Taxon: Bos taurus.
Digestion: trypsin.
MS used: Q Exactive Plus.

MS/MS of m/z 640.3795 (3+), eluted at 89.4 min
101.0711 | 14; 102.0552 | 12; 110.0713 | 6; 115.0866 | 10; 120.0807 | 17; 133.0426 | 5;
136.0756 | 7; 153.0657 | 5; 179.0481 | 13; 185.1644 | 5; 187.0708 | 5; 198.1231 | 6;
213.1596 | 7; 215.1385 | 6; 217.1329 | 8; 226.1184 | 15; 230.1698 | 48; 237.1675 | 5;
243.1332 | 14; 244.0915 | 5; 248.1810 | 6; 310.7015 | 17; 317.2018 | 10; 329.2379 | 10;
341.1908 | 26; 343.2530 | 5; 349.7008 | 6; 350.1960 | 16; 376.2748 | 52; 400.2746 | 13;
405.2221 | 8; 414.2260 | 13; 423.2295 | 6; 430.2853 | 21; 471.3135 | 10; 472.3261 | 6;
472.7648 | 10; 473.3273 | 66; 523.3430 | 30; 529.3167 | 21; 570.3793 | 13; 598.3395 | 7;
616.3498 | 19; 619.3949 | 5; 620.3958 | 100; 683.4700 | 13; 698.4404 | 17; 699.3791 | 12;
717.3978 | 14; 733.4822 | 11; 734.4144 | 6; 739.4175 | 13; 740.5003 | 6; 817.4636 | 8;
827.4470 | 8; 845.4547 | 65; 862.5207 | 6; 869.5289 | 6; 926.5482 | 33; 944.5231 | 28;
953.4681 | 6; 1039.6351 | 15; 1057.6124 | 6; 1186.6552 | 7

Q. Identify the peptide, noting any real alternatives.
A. (+229.16)-VAESTQVLELPFK(+229.16) (99%)

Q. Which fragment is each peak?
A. 101.0711: immonium Q, 102.0552: immonium E, 120.0807: immonium F, 185.1644: int VL-CO, 213.1596: int VL, 215.1385: int LE-CO, 230.1698: intact tag, 243.1332: int LE, 310.7015: y3(2+), 329.2379: b1, 376.2748: y1, 400.2746: b2, 523.3430: y2, 529.3167: b3, 598.3395: b4-H2O, 616.3498: b4, 620.3958: y3, 699.3791: b5-H2O, 717.3978: b5, 733.4822: y4, 817.4636: a6, 827.4470: b6-H2O, 845.4547: b6, 862.5207: y5, 944.5231: b7, 1057.6124: b8, 1186.6552: b9
Likely also present: (+229.16)-LQVLGEGLLAPQPK(+229.16), 3+, precursor 641.07. Ions: 471.3135: b2, 473.3273: y2, 570.3793: b3, 698.4404: y4, 869.5289: b6, 926.5482: b7, 1039.6351: b8